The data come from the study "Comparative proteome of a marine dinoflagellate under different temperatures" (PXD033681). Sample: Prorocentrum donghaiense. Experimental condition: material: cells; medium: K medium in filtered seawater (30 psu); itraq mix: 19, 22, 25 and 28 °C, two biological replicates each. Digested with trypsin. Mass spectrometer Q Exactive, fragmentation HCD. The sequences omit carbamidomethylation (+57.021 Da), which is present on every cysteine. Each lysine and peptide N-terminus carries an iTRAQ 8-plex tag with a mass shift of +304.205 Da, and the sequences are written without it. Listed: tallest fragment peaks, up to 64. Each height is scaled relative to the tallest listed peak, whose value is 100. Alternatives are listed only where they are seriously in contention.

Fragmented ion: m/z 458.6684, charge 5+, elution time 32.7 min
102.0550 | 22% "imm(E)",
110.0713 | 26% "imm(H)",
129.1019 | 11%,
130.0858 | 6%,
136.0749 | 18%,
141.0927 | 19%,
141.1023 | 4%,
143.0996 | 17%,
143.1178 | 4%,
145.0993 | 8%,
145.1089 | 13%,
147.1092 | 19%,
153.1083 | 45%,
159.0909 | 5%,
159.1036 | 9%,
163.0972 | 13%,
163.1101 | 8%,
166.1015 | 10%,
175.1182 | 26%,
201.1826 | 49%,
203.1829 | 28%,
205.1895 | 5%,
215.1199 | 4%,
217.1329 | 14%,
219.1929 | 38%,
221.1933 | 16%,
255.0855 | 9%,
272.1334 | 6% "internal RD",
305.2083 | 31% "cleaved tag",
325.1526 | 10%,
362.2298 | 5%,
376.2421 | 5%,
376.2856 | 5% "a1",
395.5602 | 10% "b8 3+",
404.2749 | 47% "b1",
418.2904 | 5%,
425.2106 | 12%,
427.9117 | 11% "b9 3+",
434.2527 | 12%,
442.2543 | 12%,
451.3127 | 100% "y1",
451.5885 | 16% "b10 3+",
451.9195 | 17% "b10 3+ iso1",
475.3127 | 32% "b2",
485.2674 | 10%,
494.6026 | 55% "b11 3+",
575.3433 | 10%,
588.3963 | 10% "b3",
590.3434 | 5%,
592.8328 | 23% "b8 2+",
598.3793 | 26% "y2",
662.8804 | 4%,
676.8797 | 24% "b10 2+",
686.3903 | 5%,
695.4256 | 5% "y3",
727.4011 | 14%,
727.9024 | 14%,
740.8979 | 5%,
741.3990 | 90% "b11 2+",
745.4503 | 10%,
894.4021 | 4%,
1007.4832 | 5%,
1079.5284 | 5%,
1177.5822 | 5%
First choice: VALSHTRDPAEIPFK
Confidence: very high
Precursor error: -2.0 ppm
Bonds covered: 10 of 14
Precursor neutral mass: 2288.306 Da